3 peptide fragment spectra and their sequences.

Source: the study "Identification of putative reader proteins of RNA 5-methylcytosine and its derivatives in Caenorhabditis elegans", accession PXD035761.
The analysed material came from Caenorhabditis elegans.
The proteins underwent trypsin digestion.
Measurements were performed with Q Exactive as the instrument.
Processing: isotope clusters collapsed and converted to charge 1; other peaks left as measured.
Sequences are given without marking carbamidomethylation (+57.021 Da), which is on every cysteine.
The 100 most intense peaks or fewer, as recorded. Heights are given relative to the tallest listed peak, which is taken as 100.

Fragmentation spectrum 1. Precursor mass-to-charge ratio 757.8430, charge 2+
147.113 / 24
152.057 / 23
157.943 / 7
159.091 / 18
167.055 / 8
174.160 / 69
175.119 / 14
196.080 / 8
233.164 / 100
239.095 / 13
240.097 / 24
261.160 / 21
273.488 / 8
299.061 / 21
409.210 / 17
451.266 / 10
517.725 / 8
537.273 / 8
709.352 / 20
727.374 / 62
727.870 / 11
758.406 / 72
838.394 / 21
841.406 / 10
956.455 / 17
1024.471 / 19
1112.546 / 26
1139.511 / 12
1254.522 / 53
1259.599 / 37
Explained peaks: 147.113 (y(1)+ +K) | 409.210 (y(3)+ +FD) | 537.273 (y(4)+ +Q) | 709.352 (y(6)+ +TA) | 838.394 (y(7)+ +E) | 1024.471 (y(8)+ +W) | 1139.511 (y(9)+ +D) | 1254.522 (y(10)+ +D) | 261.160 (b(2)+ +FL) | 233.164 (a(2)+) | 159.091 (Imm-W)
Likeliest peptide: FLDDWETAQFDK (confident, 99%)
Formula: C70H95N15O23
Bonds covered: 8 of 11
Organism: Caenorhabditis elegans
Measured neutral mass: 1513.671 Da

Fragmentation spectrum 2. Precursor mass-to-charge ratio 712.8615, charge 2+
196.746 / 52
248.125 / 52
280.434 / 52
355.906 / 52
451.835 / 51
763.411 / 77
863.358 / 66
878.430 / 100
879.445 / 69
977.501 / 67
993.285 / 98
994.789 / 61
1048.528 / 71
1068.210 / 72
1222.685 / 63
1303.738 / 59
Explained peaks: 763.411 (y(7)+) | 878.430 (y(8)+ +D) | 977.501 (y(9)+ +V) | 1048.528 (y(10)+ +A)
Likeliest peptide: GTFAAVDFPSGSLR (probable, 90%)
Formula: C64H97N17O20
Bonds covered: 4 of 13
Organism: Caenorhabditis elegans
Measured neutral mass: 1423.708 Da

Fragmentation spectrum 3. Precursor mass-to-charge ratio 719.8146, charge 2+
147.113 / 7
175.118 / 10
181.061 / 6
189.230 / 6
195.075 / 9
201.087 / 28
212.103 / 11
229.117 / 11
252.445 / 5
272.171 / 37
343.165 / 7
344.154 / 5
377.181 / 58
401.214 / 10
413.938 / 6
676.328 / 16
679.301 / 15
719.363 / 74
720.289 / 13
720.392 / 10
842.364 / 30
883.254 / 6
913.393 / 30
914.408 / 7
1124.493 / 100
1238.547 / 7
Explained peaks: 175.118 (y(1)+ +R) | 272.171 (y(2)+ +P) | 401.214 (y(3)+ +E) | 679.301 (y(5)+ +YD) | 842.364 (y(6)+ +Y) | 913.393 (y(7)+ +A) | 1124.493 (y(9)+ +PN) | 1238.547 (y(10)+ +N) | 201.087 (b(2)+ +AE) | 212.103 (internal NP)
Likeliest peptide: AENPNAYYDEPR (confident, 99%)
Formula: C62H87N17O23
Bonds covered: 8 of 11
Organism: Caenorhabditis elegans
Measured neutral mass: 1437.615 Da